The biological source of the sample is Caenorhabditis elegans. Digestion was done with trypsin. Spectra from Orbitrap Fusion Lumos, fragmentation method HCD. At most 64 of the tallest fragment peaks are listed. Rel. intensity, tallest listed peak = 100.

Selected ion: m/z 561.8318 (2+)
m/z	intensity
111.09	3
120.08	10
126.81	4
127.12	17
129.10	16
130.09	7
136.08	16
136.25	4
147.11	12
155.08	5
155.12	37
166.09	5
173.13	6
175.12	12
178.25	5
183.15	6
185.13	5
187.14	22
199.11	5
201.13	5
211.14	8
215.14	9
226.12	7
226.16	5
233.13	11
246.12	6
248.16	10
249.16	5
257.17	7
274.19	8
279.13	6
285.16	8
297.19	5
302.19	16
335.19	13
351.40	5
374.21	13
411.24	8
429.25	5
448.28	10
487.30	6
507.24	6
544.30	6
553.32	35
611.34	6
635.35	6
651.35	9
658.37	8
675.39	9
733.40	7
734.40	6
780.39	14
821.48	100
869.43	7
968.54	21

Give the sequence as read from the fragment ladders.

The precursor at m/z 561.8318 with charge 2+ has a neutral mass of 1121.649 Da.

y series, read from the C-terminus, starting from water plus a proton (19.018):
y1 147.11: +128.09 = K
y2 248.16: +101.05 = T
y3 335.19: +87.03 = S
y4 448.28: +113.09 = L/I
y5 611.34: +163.06 = Y
y7 821.48: +210.14 = tentatively L/I + P, order unknown
y8 968.54: +147.06 = F
Delta (MH+ - last y): 154.12 = K with the terminal +26.02

b fragments, read from the N-terminus, starting with one proton (1.007):
b1 155.12: +154.11 = K with the terminal +26.02
b2 302.19: +147.07 = F
b 675.39: +373.20 = residues not identified by this step

Putting the steps together: (+26.02)-KF[210.14 Da]YLSTK. This is not a full sequence. I and L are not distinguished.

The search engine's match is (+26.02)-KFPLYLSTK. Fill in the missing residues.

The gap of 210.14 is PL, calculated 210.137.
The peptide's calculated mass is 1121.648 Da.

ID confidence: fairly high
Peak annotations: 120.08 Imm-F; 127.12 a1; 129.10 y1-18; 130.09 y1-17; 136.08 Imm-Y; 147.11 y1; 155.12 b1; 173.13 internal LS-28; 183.15 internal PL-28; 201.13 internal LS; 211.14 internal PL; 248.16 y2; 274.19 a2; 285.16 b2-17; 302.19 b2; 335.19 y3; 374.21 internal PLY; 411.24 y7^2; 429.25 b7-18^2; 448.28 y4; 487.30 internal PLYL; 553.32 precursor-17^2; 611.34 y5; 658.37 b5-17; 675.39 b5; 821.48 y7; 968.54 y8